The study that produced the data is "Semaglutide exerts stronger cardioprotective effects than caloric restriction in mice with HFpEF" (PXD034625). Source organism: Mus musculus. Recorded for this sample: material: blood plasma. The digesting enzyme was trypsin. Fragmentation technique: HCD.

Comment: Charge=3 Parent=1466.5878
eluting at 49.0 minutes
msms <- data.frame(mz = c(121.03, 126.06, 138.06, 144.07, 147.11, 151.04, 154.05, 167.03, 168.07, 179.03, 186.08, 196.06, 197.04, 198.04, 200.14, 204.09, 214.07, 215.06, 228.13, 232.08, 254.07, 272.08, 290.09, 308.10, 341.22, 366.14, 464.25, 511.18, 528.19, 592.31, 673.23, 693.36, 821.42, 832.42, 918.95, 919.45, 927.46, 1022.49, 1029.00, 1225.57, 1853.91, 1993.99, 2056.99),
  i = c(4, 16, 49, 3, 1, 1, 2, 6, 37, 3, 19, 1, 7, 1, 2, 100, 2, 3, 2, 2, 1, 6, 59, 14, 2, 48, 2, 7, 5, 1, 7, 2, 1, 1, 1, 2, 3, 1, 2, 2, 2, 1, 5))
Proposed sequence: NLINDYVSN[Glycan:HexNAc4Hex5NeuGc3]QTQGM[Oxidation]IK (90%)
Modifications: an N-glycan of composition HexNAc4Hex5NeuGc3 on N9 and oxidation on M14
Molecular formula: C173H281N29O100S
Error: -2.3 ppm
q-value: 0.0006
Protein match: Serine protease inhibitor A3K (Serpina3k, P07759)
Neutral mass: 4396.742 Da
Residues whose order the peaks leave open: N1-L2, N4-V7, G13-I15
Assignments: {"oxonium HexNAc": 204.09, "oxonium NeuGc-H2O": 290.09, "oxonium HexNAc fragment": 138.06, "oxonium HexHexNAc": 366.14, "oxonium HexNAc-2H2O": 168.07, "oxonium HexNAc-H2O": 186.08, "oxonium NeuGc": 308.10, "Y1": 2056.99, "oxonium Hex2HexNAc": 528.19, "oxonium HexNAc fragment": 144.07, "Y0++": 927.46, "Y0": 1853.91, "b2": 228.13, "Y1++": 1029.00, "y4": 464.25, "b8": 919.45, "b3": 341.22, "y6": 693.36, "a2": 200.14, "b7": 832.42, "y9": 1022.49, "y5": 592.31, "y1": 147.11, "y7": 821.42}